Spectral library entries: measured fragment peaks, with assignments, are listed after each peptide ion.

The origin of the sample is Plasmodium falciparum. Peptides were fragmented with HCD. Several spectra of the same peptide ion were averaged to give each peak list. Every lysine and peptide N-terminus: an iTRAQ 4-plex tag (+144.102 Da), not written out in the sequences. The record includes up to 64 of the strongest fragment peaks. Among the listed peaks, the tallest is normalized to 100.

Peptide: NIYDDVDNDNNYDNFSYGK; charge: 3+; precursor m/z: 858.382
```
  101.07;10
  102.06;15
  110.07;26
  129.10;18
  133.06;19
  136.08;98 [imm Y]
  145.11;24 [intact tag]
  147.11;11
  169.10;9
  175.12;10
  183.15;19
  184.07;18
  185.06;12
  200.14;16
  201.12;10
  202.08;14
  211.15;19
  212.07;26
  213.09;11
  216.10;15
  226.08;13
  228.14;21
  228.18;12
  229.09;39
  229.12;9
  230.08;25
  241.08;12
  244.09;21
  259.15;19 [b1]
  278.12;9
  282.18;19
  291.22;100 [y1]
  298.14;8
  302.10;9
  324.12;36
  342.13;12
  342.18;9
  348.24;39 [y2]
  372.24;22 [b2]
  378.25;11
  395.16;20
  404.30;16
  405.26;16
  413.17;10
  414.18;9
  444.25;25
  511.30;19 [y3]
  514.28;9
  532.29;12
  535.30;15 [b3]
  538.28;11
  598.34;33 [y4]
  612.34;46
  650.33;14 [b4]
  712.38;8
  730.39;11
  745.41;10 [y5]
  761.43;8
  766.36;11
  864.43;13 [b6]
  923.53;24
  974.48;10 [y7]
  1086.56;14
  1204.70;9
```
Confidence: 0.99